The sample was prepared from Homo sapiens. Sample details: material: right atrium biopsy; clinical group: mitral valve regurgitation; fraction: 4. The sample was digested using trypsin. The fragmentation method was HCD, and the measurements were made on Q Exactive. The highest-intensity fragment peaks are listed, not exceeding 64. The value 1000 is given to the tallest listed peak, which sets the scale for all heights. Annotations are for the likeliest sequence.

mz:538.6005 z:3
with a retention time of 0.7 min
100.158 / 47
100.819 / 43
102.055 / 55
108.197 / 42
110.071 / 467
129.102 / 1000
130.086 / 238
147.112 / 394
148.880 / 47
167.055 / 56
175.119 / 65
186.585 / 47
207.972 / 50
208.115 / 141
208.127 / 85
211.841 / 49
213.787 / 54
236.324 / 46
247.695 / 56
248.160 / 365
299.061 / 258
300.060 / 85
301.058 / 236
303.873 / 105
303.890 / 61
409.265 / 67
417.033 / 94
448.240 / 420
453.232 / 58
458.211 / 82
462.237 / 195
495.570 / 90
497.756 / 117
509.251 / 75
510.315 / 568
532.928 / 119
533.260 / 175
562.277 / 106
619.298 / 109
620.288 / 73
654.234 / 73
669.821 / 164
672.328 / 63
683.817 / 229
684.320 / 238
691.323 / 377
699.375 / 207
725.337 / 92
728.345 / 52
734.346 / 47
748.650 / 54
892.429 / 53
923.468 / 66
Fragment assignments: y_1 +K (147.112), y_2 +T (248.160), y_5 +ENE (620.288), y_6 +A (691.323), y_8^2 +SH (458.211), b_6 (699.375), b_8 +SH (923.468), b_8^2 (462.237), b_9^2 +A (497.756), b_10^2 +E (562.277), b_11^2 +N (619.298), b_12^2 +E (683.817), b_13^2 +T (734.346), y_1-H2O (129.102), y_1-NH3 (130.086), b_8-H2O^2 (453.232), b_13-H2O^2 (725.337), precursor-NH3^3 (532.928), immonium E (102.055), immonium H (110.071), precursor-NH3^3 M+1 (533.260), b_12^2 M+1 (684.320)
Peptide: KVREGESHAENETK (firm, 99%)
Theoretical neutral mass: 1612.7805 Da | Explained intensity: 59% | From protein: Caveolae-associated protein 2 (CAVIN2, O95810) | Protein positions: 301-314 | Order not fixed by the main ion series: K1-E6, S7-H8